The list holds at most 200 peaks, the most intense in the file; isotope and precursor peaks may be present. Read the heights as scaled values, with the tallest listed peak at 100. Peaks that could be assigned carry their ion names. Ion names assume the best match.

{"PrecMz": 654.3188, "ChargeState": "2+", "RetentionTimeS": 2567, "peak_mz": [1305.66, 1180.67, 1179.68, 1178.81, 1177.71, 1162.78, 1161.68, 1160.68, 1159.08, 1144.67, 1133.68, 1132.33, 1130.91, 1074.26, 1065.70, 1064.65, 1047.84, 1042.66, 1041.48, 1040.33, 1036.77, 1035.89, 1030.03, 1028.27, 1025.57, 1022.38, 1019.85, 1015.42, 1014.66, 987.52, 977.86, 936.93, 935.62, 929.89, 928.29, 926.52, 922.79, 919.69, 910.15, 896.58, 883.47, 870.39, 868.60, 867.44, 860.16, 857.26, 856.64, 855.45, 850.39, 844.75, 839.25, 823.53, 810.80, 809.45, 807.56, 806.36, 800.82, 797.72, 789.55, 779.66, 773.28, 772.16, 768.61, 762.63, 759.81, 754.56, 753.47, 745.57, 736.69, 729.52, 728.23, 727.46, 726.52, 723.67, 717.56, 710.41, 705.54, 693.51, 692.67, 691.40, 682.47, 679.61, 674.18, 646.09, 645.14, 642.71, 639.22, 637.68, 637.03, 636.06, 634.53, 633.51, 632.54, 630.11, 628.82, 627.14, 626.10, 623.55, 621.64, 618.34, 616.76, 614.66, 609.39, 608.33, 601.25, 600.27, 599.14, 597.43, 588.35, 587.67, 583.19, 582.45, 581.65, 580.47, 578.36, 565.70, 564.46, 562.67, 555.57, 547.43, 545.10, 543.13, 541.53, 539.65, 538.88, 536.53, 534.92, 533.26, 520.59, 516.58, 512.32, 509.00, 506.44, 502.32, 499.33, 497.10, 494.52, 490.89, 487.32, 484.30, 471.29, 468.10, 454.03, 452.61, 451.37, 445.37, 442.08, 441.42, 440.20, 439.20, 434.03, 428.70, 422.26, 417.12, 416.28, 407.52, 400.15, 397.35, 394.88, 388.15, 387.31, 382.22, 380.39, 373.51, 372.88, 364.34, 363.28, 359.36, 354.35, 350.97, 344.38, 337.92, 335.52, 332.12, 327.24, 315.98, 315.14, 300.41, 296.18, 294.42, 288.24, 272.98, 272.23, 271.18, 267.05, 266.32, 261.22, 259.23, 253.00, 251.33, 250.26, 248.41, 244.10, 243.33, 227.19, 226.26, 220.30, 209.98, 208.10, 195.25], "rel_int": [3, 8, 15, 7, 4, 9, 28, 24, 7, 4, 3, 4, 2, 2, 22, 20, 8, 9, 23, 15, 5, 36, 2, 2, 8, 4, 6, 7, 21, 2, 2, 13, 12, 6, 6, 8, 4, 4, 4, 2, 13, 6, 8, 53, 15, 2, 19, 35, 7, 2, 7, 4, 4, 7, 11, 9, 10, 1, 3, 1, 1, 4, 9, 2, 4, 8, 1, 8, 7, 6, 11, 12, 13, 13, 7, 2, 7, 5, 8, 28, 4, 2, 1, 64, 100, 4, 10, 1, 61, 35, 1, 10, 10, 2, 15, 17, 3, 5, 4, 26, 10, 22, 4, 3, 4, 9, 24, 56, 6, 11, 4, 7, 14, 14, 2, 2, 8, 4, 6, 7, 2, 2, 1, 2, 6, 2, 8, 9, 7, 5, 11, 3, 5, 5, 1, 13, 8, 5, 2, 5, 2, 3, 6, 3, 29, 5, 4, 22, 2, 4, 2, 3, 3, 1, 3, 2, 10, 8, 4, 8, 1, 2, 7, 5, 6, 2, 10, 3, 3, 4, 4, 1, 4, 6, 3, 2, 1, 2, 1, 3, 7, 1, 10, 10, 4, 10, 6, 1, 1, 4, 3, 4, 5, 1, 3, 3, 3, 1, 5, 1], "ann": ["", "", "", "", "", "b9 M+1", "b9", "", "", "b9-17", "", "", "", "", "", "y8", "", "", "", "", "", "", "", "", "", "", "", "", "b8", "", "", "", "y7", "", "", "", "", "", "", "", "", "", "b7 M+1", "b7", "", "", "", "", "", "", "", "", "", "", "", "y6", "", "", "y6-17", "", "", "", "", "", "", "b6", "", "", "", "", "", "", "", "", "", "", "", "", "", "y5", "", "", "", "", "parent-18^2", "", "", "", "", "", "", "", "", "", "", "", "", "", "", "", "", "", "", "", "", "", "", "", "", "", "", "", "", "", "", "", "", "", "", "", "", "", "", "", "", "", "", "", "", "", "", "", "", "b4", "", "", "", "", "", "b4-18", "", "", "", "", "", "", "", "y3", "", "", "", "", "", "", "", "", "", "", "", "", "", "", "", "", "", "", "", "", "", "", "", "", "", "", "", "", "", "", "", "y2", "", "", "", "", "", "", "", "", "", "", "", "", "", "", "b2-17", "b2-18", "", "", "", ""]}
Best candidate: DKEEDHIFFK
Chance of being right: 99%
Alternative assignments: -
Modified residues: none | Calculated monoisotopic mass: 1306.6194 Da | Precursor mass error: +2.8 ppm | Matched intensity: 20% | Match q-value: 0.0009

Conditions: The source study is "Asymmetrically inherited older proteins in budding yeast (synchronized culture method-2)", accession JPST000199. organism=Saccharomyces cerevisiae. Sample conditions: run type: fraction series; material: mother cells; time: one synchronized cell cycle from virgin G1 cells; fraction: 4. Cleavage enzyme: trypsin. The experiment used LTQ Orbitrap as its mass spectrometer. Fragment masses are of low resolution, good to about 0.5 m/z.